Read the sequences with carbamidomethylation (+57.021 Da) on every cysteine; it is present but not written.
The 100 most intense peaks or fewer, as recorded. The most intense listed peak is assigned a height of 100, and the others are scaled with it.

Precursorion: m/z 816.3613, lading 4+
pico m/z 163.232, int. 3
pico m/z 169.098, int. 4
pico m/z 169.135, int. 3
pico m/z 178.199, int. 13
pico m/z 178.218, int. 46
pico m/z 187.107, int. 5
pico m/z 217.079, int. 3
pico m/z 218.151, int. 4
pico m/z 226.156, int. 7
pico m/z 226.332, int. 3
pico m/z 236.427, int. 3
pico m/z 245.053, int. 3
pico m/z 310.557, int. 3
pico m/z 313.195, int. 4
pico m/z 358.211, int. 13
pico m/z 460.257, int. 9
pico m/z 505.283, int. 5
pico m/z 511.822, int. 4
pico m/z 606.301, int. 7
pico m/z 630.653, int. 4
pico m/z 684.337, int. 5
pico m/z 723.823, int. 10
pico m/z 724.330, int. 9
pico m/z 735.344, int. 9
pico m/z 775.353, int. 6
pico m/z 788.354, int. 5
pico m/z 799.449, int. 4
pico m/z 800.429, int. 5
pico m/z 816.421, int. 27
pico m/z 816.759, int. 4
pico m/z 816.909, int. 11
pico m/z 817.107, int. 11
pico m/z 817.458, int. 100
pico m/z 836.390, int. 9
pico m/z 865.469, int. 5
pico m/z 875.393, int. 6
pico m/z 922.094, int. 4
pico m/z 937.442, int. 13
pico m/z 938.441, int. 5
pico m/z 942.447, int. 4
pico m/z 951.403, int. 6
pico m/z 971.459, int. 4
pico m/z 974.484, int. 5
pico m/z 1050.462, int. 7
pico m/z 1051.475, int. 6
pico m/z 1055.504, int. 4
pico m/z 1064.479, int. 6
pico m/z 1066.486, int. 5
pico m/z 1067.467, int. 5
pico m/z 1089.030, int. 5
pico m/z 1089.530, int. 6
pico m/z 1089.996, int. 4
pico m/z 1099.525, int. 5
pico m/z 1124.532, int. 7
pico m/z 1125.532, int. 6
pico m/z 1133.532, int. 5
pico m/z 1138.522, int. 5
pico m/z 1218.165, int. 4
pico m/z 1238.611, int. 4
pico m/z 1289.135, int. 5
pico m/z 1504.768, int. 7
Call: LKCDEW[+31.9898]SVNSAGKIECESAETTEDCIAK
ID confidence: 35%
Alternatives: n/a
Matched peaks: 218.15: y2 | 606.30: y5 | 735.34: y6 | 836.39: y7 | 937.44: y8 | 938.44: y8 isotope | 942.45: y16++ | 951.40: b7 | 1050.46: b8 | 1066.49: y9 | 1090.00: b19-H2O++

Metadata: This one is from Macaca mulatta. Sample details: material: depleted plasma; health: cortical injury of primary motor cortex; time: 14 days after injury (before second infusion). Cleavage enzyme: trypsin. Tandem mass spectra were obtained on Orbitrap Fusion Lumos by means of HCD fragmentation.